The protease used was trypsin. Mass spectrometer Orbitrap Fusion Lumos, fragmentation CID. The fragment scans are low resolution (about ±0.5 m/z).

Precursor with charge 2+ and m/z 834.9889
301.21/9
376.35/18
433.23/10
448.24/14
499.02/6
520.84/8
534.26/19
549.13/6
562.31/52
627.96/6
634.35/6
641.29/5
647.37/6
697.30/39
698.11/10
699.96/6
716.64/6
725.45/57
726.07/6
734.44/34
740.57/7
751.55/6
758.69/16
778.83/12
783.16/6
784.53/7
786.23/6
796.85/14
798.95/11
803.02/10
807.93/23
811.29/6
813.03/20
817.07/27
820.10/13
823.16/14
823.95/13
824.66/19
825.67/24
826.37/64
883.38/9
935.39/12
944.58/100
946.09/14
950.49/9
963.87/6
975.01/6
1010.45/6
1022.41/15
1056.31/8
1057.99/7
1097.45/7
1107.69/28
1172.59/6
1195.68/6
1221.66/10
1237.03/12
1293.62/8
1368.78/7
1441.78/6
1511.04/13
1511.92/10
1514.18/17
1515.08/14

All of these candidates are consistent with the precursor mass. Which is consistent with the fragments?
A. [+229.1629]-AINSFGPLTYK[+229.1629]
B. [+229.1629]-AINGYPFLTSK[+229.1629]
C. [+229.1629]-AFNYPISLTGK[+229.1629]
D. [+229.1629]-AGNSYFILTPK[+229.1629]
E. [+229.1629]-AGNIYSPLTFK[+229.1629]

Final answer: C, [+229.1629]-AFNYPISLTGK[+229.1629]. Series b and y, matched ions: 5 for A, 6 for B, 17 for C, 4 for D and 4 for E.

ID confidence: 99%
Peak annotations: 376.35 is y1, 433.23 is y2, 647.37 is y4, 734.44 is y5, 944.58 is y7, 1107.69 is y8, 1221.66 is y9, 1368.78 is y10, 301.21 is b1, 448.24 is b2, 562.31 is b3, 725.45 is b4, 935.39 is b6, 1022.41 is b7, 1293.62 is b10, 697.30 is a4, 534.26 is a3 or y3, 826.37 is prec-H2O++